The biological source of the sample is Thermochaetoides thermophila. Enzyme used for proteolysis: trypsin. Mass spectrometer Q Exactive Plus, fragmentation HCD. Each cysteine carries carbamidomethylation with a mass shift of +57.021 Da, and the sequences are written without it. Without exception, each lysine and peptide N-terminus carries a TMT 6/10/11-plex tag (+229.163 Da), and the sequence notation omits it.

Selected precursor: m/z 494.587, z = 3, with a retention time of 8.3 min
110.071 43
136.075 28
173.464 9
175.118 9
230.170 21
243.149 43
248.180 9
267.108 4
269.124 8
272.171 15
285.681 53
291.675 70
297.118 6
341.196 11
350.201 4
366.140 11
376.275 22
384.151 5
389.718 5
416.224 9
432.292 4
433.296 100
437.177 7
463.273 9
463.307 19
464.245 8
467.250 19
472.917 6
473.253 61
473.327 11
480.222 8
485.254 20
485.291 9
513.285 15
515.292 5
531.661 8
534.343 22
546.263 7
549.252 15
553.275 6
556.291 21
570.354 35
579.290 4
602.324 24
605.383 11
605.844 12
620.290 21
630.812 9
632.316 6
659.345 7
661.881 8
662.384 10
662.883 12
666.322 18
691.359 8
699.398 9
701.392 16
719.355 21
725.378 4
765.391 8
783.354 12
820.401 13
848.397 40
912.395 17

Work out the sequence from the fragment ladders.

The precursor's neutral mass is 1480.739 Da, given m/z 494.587 and charge 3+.

The y ladder begins at 19.018 (water plus a proton) and is read from the C-terminus:
y1 376.275: +357.257 = K(+229.16)
y2 433.296: +57.021 = G
y3 570.354: +137.058 = H
y4 699.398: +129.044 = E
Step from the last y ion to MH+: 782.35 = a gap, left open

With a proton (1.007) as the starting point, the b ladder from the N-terminus reads:
b 549.252: +548.245 = a gap, left open
b 620.290: +71.038 = A
b 783.354: +163.064 = Y
b 912.395: +129.041 = E
MH+ - H2O - last b ion: 551.34 = a gap, left open

Partial sequence: <gap 548.245>AYEHGK.

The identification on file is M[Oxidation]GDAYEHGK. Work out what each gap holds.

548.245 = [TMT6plex]-M[Oxidation]GD (calculated 548.247)
Its calculated mass is 1480.739 Da, and the precursor gives 1480.739.

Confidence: almost certain
What each peak is: immonium H 110.071 | immonium Y 136.075 | intact tag 230.170 | y3^2 285.681 | y4-H2O^2 341.196 | y4^2 350.201 | y1 376.275 | y2 433.296 | y6^2 467.250 | p-CH4SO^3 473.253 | b3-CH4SO 485.254 | b3 549.252 | y8^2 553.275 | b4-CH4SO 556.291 | y3 570.354 | b4 620.290 | y4 699.398 | b5-CH4SO 719.355 | b5 783.354 | b6-CH4SO 848.397 | b6 912.395